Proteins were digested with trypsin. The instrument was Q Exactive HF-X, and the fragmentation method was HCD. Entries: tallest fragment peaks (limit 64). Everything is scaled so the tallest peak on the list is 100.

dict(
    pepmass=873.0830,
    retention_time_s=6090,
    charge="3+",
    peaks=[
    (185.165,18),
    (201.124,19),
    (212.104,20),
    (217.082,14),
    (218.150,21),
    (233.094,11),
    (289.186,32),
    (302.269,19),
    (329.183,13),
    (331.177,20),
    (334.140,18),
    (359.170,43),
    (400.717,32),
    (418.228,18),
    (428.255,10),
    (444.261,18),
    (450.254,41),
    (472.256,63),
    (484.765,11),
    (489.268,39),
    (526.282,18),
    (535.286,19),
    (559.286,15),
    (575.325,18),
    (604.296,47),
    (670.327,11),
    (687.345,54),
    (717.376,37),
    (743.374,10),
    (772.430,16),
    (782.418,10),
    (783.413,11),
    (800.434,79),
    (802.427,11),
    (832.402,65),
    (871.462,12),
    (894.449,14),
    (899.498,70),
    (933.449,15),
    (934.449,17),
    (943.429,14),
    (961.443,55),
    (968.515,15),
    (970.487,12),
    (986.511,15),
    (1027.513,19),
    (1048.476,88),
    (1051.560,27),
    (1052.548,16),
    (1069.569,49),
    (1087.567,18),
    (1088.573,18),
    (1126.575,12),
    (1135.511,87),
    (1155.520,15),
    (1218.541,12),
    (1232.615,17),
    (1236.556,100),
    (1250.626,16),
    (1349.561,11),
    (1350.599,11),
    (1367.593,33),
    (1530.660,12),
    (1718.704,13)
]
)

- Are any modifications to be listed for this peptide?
  No reportable modification.

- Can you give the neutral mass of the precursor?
  A neutral mass of 2616.227 Da follows from (m/z − 1.00728) × 3.

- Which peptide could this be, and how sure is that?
  PGGFISQLVSTYMTSSEDLDAEAAK 0.99

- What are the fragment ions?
  201.124 y2-NH3
212.104 b3
217.082 int SE
218.150 y2
233.094 int MT
289.186 y3
329.183 int ISQ
331.177 a4
359.170 b4
418.228 y4
444.261 a5
472.256 b5
489.268 y5
559.286 b6
604.296 y6
670.327 b7-NH3
687.345 b7
717.376 y7
772.430 a8
782.418 b8-H2O
800.434 b8
832.402 y8
899.498 b9
943.429 y9-H2O
961.443 y9
968.515 b10-H2O
1048.476 y10
1069.569 b11-H2O
1087.567 b11
1088.573 b11 M+1
1135.511 y11
1218.541 y12-H2O
1232.615 b12-H2O
1236.556 y12
1250.626 b12
1367.593 y13
1530.660 y14

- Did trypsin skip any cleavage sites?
  Missed cleavages: none.

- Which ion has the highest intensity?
  The peak at m/z 1236.556 is the ion y12, which here means the last 12 residues (TSSEDLDAEAAK), charge 1+.

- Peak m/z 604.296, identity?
  At m/z 604.296: y6, corresponding to the last 6 residues (DAEAAK), charge 1+.

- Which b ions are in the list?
  b3, b4, b5, b6, b7, b8, b9, b11 and b12.